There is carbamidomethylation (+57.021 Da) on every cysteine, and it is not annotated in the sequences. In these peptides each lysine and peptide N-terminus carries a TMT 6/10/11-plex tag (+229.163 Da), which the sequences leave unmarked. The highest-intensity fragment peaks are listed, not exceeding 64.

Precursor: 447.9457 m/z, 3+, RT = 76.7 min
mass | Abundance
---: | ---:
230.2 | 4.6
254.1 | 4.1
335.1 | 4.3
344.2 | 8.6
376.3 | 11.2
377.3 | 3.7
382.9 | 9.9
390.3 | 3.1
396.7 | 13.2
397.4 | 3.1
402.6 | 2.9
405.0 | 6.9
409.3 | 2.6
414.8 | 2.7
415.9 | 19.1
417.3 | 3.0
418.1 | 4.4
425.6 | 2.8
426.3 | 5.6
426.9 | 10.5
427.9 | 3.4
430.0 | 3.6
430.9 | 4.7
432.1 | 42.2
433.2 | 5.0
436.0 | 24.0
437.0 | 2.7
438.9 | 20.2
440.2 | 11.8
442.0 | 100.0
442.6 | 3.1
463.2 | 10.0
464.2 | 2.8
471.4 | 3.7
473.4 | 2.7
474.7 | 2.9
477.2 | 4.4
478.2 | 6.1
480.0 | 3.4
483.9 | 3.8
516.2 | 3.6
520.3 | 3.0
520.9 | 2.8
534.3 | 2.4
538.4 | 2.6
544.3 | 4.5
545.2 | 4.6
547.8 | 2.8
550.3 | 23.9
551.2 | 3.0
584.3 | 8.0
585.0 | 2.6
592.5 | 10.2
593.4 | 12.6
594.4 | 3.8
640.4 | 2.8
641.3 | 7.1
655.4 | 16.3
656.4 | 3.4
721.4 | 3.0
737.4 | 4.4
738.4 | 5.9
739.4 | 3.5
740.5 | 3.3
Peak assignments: 376.3 is y1 +K; 463.2 is y2 +S; 550.3 is y3 +S; 344.2 is y4++ +H; 471.4 is b2 +QI; 584.3 is b3 +I; 655.4 is b4 +A; 396.7 is b5++ +H; 440.2 is b6++ +S; 442.0 is precursor-H2O+++; 377.3 is y1 isotope; 464.2 is y2 isotope; 551.2 is y3 isotope; 656.4 is b4 isotope
Likeliest peptide: QIIAHSSK (99%)
Mods: only the fixed ones
Elemental formula: C54[13C]8H106N14[15N]2O16
Calculated monoisotopic mass: 1340.8182 Da
Error: -2.2 ppm
Cleavages seen: 6 of 7
Stretches of unproven order: Q1-I2

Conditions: This sample is of Rattus norvegicus origin. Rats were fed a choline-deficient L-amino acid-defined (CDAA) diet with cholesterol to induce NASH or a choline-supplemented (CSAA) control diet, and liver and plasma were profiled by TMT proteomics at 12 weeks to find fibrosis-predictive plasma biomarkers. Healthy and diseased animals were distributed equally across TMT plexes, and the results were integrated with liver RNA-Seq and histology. Sample details: strain: Han Wistar (RjHan:WI); time: 12 weeks on diet; diet: CDAA and CSAA animals mixed in one TMT plex. The enzyme used for digestion was trypsin. MS2 spectra: CID, acquired on Orbitrap Fusion Lumos. Fragment m/z values are accurate only to about 0.5.